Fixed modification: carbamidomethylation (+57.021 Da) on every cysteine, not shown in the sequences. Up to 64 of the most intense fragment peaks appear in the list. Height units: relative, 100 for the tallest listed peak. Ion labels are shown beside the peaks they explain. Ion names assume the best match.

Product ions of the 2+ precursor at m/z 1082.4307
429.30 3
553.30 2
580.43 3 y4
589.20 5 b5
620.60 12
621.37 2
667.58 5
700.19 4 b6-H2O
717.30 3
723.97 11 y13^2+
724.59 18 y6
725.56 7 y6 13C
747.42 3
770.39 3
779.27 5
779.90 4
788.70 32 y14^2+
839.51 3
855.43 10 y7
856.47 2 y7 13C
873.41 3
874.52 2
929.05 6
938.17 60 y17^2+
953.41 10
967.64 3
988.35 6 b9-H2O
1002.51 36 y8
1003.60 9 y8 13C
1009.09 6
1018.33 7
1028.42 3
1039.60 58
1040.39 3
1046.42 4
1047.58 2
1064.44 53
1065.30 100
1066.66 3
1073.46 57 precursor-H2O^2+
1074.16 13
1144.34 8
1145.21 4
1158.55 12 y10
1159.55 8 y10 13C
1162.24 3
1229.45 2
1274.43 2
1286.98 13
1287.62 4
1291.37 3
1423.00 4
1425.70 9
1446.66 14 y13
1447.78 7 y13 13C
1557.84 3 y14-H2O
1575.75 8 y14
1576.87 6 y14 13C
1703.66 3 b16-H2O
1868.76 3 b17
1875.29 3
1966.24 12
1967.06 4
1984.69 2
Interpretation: ECPSDECGAGVFMGSHFDR(+6.02)
Assignment confidence: very strong
Close rivals: none found
Mods: a heavy SILAC label on R19
Calculated mass: 2162.8551 Da
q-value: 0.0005
Species: Mus musculus
Observed mass: 2162.847 Da

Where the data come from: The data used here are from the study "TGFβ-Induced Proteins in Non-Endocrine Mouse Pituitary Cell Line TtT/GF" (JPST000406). Species of origin: Mus musculus. The sample: strain: TtT/GF; material: cultured cells; silac mix: vehicle (light) and TGFβ (heavy); fraction: fraction 2. Peptides were generated by digestion with trypsin. Instrument of acquisition: LTQ Orbitrap. Fragment m/z values are accurate only to about 0.5.